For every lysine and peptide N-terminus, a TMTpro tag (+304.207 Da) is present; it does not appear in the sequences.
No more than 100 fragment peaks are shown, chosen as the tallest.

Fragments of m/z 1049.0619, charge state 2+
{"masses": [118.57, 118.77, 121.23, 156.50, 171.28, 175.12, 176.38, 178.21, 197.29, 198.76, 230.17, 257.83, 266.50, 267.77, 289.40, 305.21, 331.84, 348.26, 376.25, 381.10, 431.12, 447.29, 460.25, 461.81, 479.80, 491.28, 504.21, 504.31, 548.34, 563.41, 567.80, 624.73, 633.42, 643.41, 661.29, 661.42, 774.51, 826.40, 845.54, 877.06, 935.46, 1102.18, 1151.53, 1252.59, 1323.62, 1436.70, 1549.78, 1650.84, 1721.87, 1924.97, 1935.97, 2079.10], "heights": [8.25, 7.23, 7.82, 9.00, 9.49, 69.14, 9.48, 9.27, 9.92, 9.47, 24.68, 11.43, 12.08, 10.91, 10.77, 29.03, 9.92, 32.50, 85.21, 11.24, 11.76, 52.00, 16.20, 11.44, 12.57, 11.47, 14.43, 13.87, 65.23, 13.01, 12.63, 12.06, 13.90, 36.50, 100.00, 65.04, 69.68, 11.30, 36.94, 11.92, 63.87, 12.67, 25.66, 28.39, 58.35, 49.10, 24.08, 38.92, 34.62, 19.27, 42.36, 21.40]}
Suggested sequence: AATIIATSEGSLW[Dioxidation]GLDR
Est. probability: 90%
Modifications: dioxidation on W13; Chemical formula: C85[13C]7H150N22[15N]2O31; Calculated monoisotopic mass: 2096.1074 Da; Backbone bonds with an ion: 10 of 16; Protein's organism: Mus musculus
Fragment annotation: y5-NH3 = 661.29; b1 = 376.25; b5 = 774.51; y1 = 175.12; b3 = 548.34; b4 = 661.42; y8 = 935.46; y12 = 1323.62; b2 = 447.29; y13 = 1436.70; y15 = 1650.84; b6 = 845.54; b4-H2O = 643.41; y16 = 1721.87; a1 = 348.26; whole tag = 305.21; y11 = 1252.59; y10 = 1151.53; y14 = 1549.78; y4 = 460.25; W[Dioxidation]GLD internal = 504.21

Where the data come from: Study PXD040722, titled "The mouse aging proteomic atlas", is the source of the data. The sample was prepared from Mus musculus. The sample: strain: C57BL/6J; genotype: wild type; mixed in run: ages 6, 15, 24 and 30 months. Digest: trypsin. MS instrument: Orbitrap Fusion Lumos.